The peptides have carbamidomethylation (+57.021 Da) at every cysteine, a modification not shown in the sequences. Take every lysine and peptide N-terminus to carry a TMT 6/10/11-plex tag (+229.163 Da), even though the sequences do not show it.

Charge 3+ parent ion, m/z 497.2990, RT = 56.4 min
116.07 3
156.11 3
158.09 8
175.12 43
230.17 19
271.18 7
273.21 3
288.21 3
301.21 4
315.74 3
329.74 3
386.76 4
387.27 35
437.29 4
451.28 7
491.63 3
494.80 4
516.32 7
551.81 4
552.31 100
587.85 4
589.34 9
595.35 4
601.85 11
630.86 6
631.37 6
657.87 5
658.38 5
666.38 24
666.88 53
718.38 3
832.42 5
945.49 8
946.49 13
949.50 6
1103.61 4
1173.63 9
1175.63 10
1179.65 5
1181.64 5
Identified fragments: {"y1 +R": 175.12, "y2 +L": 288.21, "y3 +V": 387.27, "y5 +SD": 589.34, "y6 +E": 718.38, "y7 +N": 832.42, "y8++ +K": 595.35, "b1 +A": 301.21, "b2++ +K": 329.74, "b3++ +N": 386.76, "b4++ +E": 451.28, "b5++ +S": 494.80, "b6++ +D": 552.31, "b7++ +V": 601.85, "y1-NH3": 158.09, "y2-NH3": 271.18, "a1": 273.21, "p-NH3+++": 491.63, "whole tag": 230.17}
Matches:
1) AKNESDVLR (secure, 99%)
Modifications: only the fixed ones; Formula: C58[13C]8H114N16[15N]2O20; Calculated mass: 1488.8666 Da; Matched intensity: 59%; Bonds covered: 8 of 8; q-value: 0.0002; Source protein: Methyltransferase type 12 (Dhaf_4464, B8FVR5); Location: 441-449; Neutral mass: 1488.875 Da

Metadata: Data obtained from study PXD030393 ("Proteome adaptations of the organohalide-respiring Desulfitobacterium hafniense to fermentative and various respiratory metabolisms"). Sample organism: Desulfitobacterium hafniense DCB-2. Conditions of this sample: strain: DCB-2; material: cells; extract: OFF-Gel peptide fraction; fraction: 07. Enzymatic digestion was performed using trypsin. Instrument used: Orbitrap Fusion Lumos. Fragmentation used: HCD.